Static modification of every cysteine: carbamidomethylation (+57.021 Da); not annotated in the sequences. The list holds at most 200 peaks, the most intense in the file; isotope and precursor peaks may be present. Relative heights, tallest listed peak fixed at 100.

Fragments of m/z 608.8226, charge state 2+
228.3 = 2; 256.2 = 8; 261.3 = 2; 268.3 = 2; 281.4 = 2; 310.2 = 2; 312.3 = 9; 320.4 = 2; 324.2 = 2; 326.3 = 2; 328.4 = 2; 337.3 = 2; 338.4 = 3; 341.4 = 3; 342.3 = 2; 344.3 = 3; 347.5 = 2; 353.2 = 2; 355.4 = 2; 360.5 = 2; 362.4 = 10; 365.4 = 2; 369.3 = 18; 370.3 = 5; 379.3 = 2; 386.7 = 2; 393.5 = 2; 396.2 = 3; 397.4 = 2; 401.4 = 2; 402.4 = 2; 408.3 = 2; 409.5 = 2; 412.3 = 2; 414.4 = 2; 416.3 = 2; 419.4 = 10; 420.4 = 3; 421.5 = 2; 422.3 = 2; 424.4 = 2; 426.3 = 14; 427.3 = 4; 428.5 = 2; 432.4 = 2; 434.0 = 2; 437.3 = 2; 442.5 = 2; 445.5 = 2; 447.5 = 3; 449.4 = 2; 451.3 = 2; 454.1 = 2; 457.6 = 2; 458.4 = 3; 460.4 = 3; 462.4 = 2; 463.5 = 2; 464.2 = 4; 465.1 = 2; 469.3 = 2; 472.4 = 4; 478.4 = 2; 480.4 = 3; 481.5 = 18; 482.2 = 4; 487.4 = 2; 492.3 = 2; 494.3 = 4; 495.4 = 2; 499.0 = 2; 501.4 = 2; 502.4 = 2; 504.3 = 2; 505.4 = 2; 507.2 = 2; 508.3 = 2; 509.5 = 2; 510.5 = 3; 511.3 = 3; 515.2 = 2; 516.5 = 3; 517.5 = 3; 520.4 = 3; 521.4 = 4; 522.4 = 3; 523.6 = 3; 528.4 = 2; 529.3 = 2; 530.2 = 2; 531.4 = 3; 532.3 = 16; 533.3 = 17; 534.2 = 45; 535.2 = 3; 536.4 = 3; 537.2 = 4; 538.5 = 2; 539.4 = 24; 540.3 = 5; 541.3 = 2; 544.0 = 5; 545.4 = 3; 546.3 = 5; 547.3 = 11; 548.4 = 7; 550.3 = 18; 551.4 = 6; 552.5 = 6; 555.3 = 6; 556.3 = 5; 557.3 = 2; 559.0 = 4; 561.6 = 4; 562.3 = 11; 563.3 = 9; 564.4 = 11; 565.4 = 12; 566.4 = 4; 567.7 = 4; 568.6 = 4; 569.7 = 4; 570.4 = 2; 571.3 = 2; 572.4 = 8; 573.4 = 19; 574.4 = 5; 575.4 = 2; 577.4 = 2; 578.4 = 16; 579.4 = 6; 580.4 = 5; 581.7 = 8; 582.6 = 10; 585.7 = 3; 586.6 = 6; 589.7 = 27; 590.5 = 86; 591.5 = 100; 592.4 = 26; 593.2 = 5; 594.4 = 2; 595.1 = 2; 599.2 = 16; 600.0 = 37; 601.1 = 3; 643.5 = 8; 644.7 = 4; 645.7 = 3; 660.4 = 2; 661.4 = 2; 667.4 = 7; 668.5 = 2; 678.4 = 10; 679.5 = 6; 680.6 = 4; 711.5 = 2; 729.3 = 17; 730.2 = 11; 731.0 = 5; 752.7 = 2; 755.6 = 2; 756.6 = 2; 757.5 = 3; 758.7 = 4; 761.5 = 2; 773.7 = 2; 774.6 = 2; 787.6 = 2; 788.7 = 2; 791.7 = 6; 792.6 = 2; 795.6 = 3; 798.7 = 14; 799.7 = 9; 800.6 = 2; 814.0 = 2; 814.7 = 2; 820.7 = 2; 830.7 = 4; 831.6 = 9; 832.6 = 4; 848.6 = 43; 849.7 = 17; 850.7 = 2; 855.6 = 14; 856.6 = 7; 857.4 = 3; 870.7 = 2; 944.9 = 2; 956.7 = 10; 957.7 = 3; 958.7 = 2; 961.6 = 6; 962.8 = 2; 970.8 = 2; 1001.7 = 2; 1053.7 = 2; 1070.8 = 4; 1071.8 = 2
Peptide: (fo)-NIIGLQMGTNK
Probability correct: 90%
Molecular formula: C51H89N15O17S; Monoisotopic mass: 1215.6282 Da; Mass error: +2.0 ppm; Intensity explained: 27%; Bonds covered: 8 of 10; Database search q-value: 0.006; Taxon: Homo sapiens; Neutral mass: 1215.631 Da
Fragment annotation:
256.2	b2
362.4	y3
369.3	b3
370.3	b3 M+1
408.3	b4-H2O
419.4	y4
420.4	y4 M+1
426.3	b4
427.3	b4 M+1
481.5	y9++
521.4	b5-H2O
533.3	y5-NH3
539.4	b5
540.3	b5 M+1
550.3	y5
551.4	y5 M+1
600.0	precursor-H2O++
660.4	y6-H2O
667.4	b6
668.5	b6 M+1
678.4	y6
848.6	y8
849.7	y8 M+1
855.6	b8
856.6	b8 M+1
956.7	b9
957.7	b9 M+1
961.6	y9
962.8	y9 M+1

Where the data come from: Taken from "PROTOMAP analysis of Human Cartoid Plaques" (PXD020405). Taxonomy: Homo sapiens. Sample conditions: material: carotid atherosclerotic plaque tissue; clinical group: carotid atherosclerosis; method: SDS-PAGE in-gel tryptic digest, label-free LC-MS/MS; fraction: gel band 15. Proteolytic enzyme: trypsin. For these spectra the fragmentation method was CID. Fragment tolerance: 0.5 m/z.